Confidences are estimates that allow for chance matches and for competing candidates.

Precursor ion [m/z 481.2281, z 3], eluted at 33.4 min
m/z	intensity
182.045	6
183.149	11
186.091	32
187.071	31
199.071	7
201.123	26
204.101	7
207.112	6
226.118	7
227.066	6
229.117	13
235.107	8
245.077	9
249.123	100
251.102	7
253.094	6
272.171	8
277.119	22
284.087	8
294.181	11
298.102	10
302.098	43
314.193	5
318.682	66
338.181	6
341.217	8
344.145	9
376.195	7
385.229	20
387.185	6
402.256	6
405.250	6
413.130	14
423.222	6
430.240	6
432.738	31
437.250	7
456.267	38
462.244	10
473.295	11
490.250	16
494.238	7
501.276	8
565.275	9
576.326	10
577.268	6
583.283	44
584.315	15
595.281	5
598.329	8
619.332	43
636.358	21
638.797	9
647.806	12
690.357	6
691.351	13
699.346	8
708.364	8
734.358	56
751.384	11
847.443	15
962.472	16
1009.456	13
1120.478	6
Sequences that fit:
- FEGEDLDYAARR | very high
Mods: none | Molecular formula: C62H92N18O22 | Calculated mass: 1440.6634 Da | Intensity explained: 71% | Taxon: Leishmania mexicana | Precursor neutral mass: 1440.662 Da
Assigned peaks:
mz,ion
187.071,EG internal
201.123,DL-28 internal
207.112,YA-28 internal
227.066,ED-18 internal
229.117,DL internal
235.107,YA internal
245.077,ED internal
249.123,a2
277.119,b2
284.087,GED-18 internal
302.098,GED internal
314.193,y2-17
318.682,y5(2+)
344.145,DLD internal
376.195,y6(2+)
385.229,y3-17
402.256,y3
432.738,y7(2+)
456.267,y4-17
462.244,YAAR internal
473.295,y4
490.250,y8(2+)
583.283,y10(2+)
619.332,y5-17
636.358,y5
638.797,y11-18(2+)
647.806,y11(2+)
734.358,y6-17
751.384,y6
847.443,y7-17
962.472,y8-17

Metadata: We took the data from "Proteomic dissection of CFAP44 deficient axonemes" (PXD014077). Sample source (organism): Leishmania mexicana MHOM/GT/2001/U1103. Experimental condition: strain: MHOM/GT/2001/U1103 Cas9 T7; material: flagellar skeletons (axonemes) of promastigotes; genotype: parental (Cas9 T7); extract: detergent- and salt-insoluble flagellar skeleton fraction. Digest: trypsin. MS instrument: Q Exactive | fragmentation: HCD.